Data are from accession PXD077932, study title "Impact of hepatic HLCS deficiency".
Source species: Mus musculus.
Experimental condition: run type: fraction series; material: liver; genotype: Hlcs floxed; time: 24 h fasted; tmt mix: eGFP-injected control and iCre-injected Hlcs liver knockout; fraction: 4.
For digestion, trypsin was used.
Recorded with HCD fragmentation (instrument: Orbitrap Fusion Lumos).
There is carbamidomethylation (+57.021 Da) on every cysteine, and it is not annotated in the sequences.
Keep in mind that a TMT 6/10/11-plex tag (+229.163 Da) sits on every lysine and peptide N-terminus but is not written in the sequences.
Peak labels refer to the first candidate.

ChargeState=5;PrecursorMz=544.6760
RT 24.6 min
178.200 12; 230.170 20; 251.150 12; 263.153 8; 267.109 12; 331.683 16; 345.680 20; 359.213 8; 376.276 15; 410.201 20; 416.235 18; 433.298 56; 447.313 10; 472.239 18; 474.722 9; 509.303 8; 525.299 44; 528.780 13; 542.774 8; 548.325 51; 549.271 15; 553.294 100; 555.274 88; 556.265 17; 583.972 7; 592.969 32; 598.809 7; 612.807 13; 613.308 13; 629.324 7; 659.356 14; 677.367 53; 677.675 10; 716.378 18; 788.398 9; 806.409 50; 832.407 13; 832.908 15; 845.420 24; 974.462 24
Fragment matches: [(376.276, "y1 +K"), (433.298, "y2 +G"), (548.325, "y3 +D"), (677.367, "y4 +E"), (806.409, "y5 +E"), (472.239, "y6(2+) +H"), (528.780, "y7(2+) +L"), (359.213, "b1 +E"), (416.235, "b2 +G"), (553.294, "b3 +H"), (345.680, "b4(2+) +H"), (410.201, "b5(2+) +E"), (474.722, "b6(2+) +E"), (832.407, "b11(2+)"), (555.274, "b11(3+)"), (592.969, "b12(3+) +L"), (659.356, "y4-H2O"), (788.398, "y5-H2O"), (525.299, "a3"), (251.150, "internal-LH"), (267.109, "internal-HE"), (230.170, "intact tag"), (832.908, "b11(2+) 13C")]
Top hit: EGHHEEGGKEDLHEEDGK 99%
Calculated mass: 2718.3454 Da
Share of listed intensity explained: 76%
Bonds covered: 13 of 17
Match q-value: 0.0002
Source protein: High mobility group nucleosome-binding domain-containing protein 5 (Hmgn5, Q9JL35)
Species: Mus musculus
Measured neutral mass: 2718.344 Da
Residues whose order the peaks leave open: G7-D11